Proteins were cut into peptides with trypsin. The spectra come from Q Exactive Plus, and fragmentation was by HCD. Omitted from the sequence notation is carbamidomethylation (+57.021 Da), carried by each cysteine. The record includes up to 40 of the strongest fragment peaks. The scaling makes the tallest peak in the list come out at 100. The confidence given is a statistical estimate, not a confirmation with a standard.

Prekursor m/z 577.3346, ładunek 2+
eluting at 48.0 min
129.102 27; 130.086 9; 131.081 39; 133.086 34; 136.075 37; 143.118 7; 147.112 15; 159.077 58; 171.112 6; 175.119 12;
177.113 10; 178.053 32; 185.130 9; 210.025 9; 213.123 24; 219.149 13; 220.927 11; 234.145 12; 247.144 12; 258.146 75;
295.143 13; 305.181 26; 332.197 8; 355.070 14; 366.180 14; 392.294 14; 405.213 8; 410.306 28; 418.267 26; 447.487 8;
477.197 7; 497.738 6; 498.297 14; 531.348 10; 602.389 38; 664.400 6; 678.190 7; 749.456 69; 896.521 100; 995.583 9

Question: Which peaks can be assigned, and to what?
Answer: y1 +K at 147.11, y2 +S at 234.15, y3 +A at 305.18, y4 +L at 418.27, y5 +I at 531.35, y6 +A at 602.39, y7 +F at 749.46, y8 +F at 896.52, y9 +V at 995.58, y9(2+) at 498.30, b2 +SA at 159.08, b3 +V at 258.15, b4 +F at 405.21, y1-H2O at 129.10, y1-NH3 at 130.09, a2 at 131.08, internal AV-CO at 143.12, internal AV at 171.11, internal AI at 185.13, internal VF-CO at 219.15, internal VF at 247.14, internal FF at 295.14, internal FAI at 332.20, internal FFA at 366.18

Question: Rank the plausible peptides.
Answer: SAVFFAILASK 0.99

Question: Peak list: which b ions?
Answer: b2, b3 and b4.

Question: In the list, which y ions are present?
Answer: y1, y2, y3, y4, y5, y6, y7, y8 and y9.

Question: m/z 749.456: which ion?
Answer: The peak at m/z 749.456 is assigned to y7, which represents the last 7 residues (FAILASK), charge 1+.

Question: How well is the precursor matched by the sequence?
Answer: Expected m/z 577.3344; deviation +0.3 ppm.